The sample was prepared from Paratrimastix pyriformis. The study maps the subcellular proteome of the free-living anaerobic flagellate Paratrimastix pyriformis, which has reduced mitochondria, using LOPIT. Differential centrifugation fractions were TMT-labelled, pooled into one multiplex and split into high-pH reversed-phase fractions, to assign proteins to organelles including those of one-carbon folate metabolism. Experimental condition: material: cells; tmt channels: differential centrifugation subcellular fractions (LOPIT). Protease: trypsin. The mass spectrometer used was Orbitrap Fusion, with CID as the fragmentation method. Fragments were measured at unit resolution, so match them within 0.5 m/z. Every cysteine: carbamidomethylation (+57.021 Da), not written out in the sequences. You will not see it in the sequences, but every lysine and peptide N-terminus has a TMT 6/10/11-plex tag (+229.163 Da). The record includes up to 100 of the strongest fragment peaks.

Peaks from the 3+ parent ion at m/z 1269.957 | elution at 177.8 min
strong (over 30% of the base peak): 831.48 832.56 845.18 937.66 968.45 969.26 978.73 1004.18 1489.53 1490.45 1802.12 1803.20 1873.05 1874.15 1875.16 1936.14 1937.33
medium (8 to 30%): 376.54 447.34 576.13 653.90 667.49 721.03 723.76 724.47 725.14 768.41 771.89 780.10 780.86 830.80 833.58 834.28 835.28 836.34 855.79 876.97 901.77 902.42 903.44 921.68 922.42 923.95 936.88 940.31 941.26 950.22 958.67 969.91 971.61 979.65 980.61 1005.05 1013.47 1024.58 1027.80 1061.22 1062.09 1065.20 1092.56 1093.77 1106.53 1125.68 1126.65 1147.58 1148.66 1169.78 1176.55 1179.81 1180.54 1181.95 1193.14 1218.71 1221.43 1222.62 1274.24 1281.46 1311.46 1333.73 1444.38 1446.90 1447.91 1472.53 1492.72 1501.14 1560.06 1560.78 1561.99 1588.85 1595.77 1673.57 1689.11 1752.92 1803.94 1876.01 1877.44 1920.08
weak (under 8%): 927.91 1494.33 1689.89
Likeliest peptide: TCTEISPEWLIELAPSYYDMSNFPTGEAK
Assignment confidence: 99%
Next best: none
Mods: only the fixed ones
Chemical formula: C166[13C]8H261N35[15N]2O54S2
Monoisotopic mass: 3806.8465 Da
Explained intensity: 39%
Cleavages seen: 15 of 28
Organism: Paratrimastix pyriformis
Observed mass: 3806.849 Da
Marked peaks: 376.54 -> y(1), 447.34 -> y(2), 831.48 -> y(6), 978.73 -> y(7), 1092.56 -> y(8), 1179.81 -> y(9), 1588.85 -> y(12), 1936.14 -> y(15), 968.45 -> y(15)^2+, 1004.18 -> y(16)^2+, 1181.95 -> y(19)^2+, 1444.38 -> y(23)^2+, 921.68 -> b(6), 1147.58 -> b(8), 1333.73 -> b(9), 1446.90 -> b(10), 1560.06 -> b(11), 1689.11 -> b(12), 845.18 -> b(12)^2+, 1802.12 -> b(13), 1873.05 -> b(14), 1489.53 -> b(23)^2+, 927.91 -> b(14)-H2O^2+, 832.56 -> y(6) iso1, 979.65 -> y(7) iso1, 1447.91 -> b(10) iso1, 1803.20 -> b(13) iso1